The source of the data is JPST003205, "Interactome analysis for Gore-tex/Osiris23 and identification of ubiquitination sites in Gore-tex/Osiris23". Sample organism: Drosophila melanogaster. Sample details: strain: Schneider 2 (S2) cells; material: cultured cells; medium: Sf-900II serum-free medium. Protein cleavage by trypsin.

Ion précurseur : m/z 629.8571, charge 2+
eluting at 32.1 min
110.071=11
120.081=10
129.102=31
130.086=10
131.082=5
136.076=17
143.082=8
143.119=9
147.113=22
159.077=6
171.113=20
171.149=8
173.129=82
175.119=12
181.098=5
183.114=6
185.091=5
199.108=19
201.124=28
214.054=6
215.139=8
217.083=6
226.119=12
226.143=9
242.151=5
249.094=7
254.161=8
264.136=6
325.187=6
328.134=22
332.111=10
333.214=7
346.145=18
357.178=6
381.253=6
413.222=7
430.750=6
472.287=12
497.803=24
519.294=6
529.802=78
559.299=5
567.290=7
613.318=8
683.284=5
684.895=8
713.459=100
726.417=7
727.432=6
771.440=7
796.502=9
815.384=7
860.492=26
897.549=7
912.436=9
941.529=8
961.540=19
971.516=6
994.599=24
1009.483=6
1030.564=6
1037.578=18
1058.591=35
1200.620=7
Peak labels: 147.113 is y_1 +K; 333.214 is y_3 +SV; 713.459 is y_7; 860.492 is y_8 +M(+15.99); 430.750 is y_8++; 961.540 is y_9 +T; 1058.591 is y_10 +P; 529.802 is y_10++; 201.124 is b_2 +TV; 129.102 is y_1-H2O; 130.086 is y_1-NH3; 994.599 is y_10-CH4SO; 497.803 is y_10-CH4SO++; 183.114 is b_2-H2O; 173.129 is a_2; 143.119 is int(GL-CO); 171.113 is int(GL); 181.098 is int(PT-H2O); 199.108 is int(PT); 328.134 is int(PTM(+15.99)-H2O); 346.145 is int(PTM(+15.99)); 381.253 is int(PGLL)
Top candidate: TVPTM(+15.99)PGLLSVK
How sure: 99%
Alternatives: n/a
Modifications: oxidation on M5
Calculated monoisotopic mass: 1257.7003 Da
Share of listed intensity explained: 64%
Bonds covered: 6 of 11
Source protein: Anillin (scra, Q9V4P1)
Precursor neutral mass: 1257.700 Da
Order not shown by the fragments: T1-V2, P6-L9, S10-V11